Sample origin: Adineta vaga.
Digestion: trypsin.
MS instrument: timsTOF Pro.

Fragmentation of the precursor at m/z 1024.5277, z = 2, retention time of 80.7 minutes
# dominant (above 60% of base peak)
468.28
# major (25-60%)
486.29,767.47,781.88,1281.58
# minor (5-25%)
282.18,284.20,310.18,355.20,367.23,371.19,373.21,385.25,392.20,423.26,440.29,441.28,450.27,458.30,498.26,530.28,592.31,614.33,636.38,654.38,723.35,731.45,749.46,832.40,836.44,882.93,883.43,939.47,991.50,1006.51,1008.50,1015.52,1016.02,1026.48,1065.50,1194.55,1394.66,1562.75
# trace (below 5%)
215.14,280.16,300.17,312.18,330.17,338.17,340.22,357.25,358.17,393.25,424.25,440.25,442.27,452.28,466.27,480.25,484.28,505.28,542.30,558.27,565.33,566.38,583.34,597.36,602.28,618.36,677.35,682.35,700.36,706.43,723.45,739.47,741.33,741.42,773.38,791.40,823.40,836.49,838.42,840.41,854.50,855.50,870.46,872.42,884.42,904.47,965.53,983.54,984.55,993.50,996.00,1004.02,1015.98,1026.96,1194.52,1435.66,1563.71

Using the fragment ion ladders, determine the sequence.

The precursor's neutral mass is 2047.041 Da, given m/z 1024.5277 and charge 2+.

In the y series, reading runs from the C-terminus and begins at water plus a proton (19.018):
y 392.20: +373.18 = a gap, not read here
y 505.28: +113.08 = L/I
y 592.31: +87.03 = S
y 723.35: +131.04 = M
y 836.44: +113.09 = L/I
y 1008.50: +172.06 = a gap (could be D + G, in either order)
y 1065.50: +57.00 = G
y 1194.55: +129.05 = E
y 1281.58: +87.03 = S
y 1394.66: +113.08 = L/I
y 1562.75: +168.09 = a gap (could be A + P, in either order)
Final y -> MH+: 485.30 = a gap, not read here

From a start of one proton (1.007), the b ions read from the N-terminal end:
b 284.20: +283.19 = a gap, not read here
b 385.25: +101.05 = T
b 486.29: +101.04 = T
b 583.34: +97.05 = P
b 654.38: +71.04 = A
b 767.47: +113.09 = L/I
b 854.50: +87.03 = S
b 983.54: +129.04 = E

These steps get as far as [283.19]TTPALSEG[172.06]LMSL[373.18], leaving the gaps open. Any L could be I.

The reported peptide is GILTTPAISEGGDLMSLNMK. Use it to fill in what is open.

GIL accounts for the 283.19 gap (calc. 283.190).
GD accounts for the 172.06 gap (calc. 172.048).
NMK accounts for the 373.18 gap (calc. 373.178).
Whole peptide: calculated 2047.033 Da, measured 2047.041.

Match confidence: almost certain
Peak assignments:
215.14 → int LT
282.18 → int PAI
284.20 → b3
357.25 → a4
367.23 → b4-18
371.19 → int TTPA
385.25 → b4
392.20 → y3
458.30 → a5
468.28 → b5-18
486.29 → b5
498.26 → int PAISE
505.28 → y4
565.33 → b6-18
583.34 → b6
592.31 → y5
636.38 → b7-18
654.38 → b7
723.35 → y6
739.47 → a8
749.46 → b8-18
767.47 → b8
781.88 → y15(2+)
823.40 → y16-18(2+)
832.40 → y16(2+)
836.44 → y7
836.49 → b9-18
854.50 → b9
882.93 → y17(2+)
883.43 → y17(2+) iso1
939.47 → y18(2+)
965.53 → b10-18
983.54 → b10
996.00 → y19(2+)
1008.50 → y9
1015.52 → prec-18(2+)
1016.02 → prec-17(2+)
1065.50 → y10
1194.55 → y11
1281.58 → y12
1394.66 → y13
1562.75 → y15